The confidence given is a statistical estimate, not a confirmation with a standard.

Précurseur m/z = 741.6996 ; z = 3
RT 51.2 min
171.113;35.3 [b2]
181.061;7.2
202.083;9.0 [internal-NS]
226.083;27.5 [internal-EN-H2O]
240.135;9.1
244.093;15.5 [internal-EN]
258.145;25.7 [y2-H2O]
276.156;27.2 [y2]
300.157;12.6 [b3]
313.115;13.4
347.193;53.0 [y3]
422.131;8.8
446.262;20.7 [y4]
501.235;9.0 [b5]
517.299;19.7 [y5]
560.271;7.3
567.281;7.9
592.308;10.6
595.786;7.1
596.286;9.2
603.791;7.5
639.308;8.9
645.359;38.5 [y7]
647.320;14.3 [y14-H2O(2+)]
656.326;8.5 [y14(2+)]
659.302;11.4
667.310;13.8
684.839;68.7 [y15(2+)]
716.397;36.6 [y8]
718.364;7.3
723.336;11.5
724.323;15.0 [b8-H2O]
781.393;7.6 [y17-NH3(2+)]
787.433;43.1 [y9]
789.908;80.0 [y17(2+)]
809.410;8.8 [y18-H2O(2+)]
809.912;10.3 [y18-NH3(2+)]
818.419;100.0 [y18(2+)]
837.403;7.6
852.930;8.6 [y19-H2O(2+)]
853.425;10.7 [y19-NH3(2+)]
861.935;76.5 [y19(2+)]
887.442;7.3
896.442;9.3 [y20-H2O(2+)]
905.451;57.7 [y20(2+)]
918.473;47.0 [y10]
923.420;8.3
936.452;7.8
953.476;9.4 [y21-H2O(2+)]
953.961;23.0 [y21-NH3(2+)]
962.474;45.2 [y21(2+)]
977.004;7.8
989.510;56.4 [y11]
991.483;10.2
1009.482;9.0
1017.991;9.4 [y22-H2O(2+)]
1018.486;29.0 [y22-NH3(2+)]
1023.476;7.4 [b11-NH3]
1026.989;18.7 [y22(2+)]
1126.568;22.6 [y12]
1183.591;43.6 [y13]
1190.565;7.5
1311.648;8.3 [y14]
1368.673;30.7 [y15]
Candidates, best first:
1. GIENSSGPLGQGHAMAAGAAVAEK	0.99
Modifications: none | Molecular formula: C92H151N29O33S | Error: +0.9 ppm | Protein: transketolase (tkt, D8DYQ1) | Neutral mass: 2222.077 Da | Residues the ladder does not order: G1-I2, P8-L9, G18-A19, E23-K24

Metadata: The biological source of the sample is Segatella baroniae B14. Prevotella bryantii B14 was grown anaerobically with or without monensin (ethanol vehicle control) and sampled over 72 h for label-free proteomics. The design compares monensin-treated and control cultures across time points, with triplicate cultures. The sample: strain: B14; material: cells; medium: M2-B. Cleaved with trypsin. MS instrument: Q Exactive HF | fragmentation: HCD.